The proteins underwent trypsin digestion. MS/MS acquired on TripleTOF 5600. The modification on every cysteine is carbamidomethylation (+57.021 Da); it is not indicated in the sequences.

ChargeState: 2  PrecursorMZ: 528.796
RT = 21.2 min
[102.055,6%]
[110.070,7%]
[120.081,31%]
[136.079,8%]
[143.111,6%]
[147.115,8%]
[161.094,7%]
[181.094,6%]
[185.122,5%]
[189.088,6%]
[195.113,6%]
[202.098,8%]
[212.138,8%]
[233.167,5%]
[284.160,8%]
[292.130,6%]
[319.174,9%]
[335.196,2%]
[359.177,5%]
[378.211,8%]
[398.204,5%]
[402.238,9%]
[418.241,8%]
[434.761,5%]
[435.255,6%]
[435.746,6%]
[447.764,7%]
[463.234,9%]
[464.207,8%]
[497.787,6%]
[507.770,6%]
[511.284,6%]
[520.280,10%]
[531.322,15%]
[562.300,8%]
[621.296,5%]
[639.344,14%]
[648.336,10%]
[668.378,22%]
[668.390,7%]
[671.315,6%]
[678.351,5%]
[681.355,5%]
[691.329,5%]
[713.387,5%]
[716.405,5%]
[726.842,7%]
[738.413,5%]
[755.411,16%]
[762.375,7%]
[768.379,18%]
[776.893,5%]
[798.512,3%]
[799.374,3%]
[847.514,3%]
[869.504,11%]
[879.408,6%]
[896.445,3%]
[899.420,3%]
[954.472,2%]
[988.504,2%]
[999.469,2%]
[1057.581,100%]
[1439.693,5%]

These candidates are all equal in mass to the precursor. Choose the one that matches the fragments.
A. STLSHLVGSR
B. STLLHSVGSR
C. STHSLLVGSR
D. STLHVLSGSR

STLSHLVGSR, option A. Series b and y, matched ions: 10 for A, 8 for B, 7 for C and 6 for D.

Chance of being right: 99%
Peaks accounted for: 319.174 y3 | 418.241 y4 | 531.322 y5 | 668.378 y6 | 755.411 y7 | 378.211 y7++ | 434.761 y8++ | 189.088 b2 | 639.344 b6 | 738.413 b7 | 284.160 b3-H2O | 161.094 a2 | 520.280 precursor-NH3++ | 110.070 immonium H